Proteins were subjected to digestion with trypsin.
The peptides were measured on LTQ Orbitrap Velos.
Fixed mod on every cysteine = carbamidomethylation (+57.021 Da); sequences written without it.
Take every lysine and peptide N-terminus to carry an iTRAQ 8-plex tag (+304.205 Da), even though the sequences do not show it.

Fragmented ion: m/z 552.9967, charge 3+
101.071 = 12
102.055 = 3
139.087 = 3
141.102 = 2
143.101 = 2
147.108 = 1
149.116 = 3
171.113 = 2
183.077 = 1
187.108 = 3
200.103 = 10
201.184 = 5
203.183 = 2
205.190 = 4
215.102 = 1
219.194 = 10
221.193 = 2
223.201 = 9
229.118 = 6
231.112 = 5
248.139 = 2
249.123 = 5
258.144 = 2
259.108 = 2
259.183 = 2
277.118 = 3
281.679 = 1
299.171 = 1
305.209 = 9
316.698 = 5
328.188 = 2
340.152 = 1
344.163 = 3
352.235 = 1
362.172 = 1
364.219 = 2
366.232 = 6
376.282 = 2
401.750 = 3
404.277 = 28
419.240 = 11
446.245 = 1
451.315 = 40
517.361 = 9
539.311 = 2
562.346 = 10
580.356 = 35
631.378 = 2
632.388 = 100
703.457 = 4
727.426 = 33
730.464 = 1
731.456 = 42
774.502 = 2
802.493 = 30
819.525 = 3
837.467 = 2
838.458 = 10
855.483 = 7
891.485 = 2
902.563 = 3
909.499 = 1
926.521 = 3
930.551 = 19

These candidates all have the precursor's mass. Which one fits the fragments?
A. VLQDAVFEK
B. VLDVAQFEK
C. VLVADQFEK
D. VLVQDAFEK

Candidate B. Per candidate, the matched b and y ions number 7 for A, 12 for B, 9 for C and 7 for D.

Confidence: 0.99
Explained peaks: 451.315: y1, 580.356: y2, 727.426: y3, 364.219: y3(2+), 855.483: y4, 926.521: y5, 404.277: b1, 517.361: b2, 632.388: b3, 731.456: b4, 802.493: b5, 930.551: b6, 562.346: y2-18, 281.679: y2-18(2+), 837.467: y4-18, 838.458: y4-17, 419.240: y4-18(2+), 909.499: y5-17, 376.282: a1, 703.457: a4, 774.502: a5, 171.113: int VA, 187.108: int DV-28, 200.103: int AQ, 215.102: int DV, 229.118: int LD, 249.123: int FE-28, 259.108: int FE-18, 277.118: int FE, 299.171: int VAQ, 101.071: Imm-Q, 102.055: Imm-E, 305.209: cleaved tag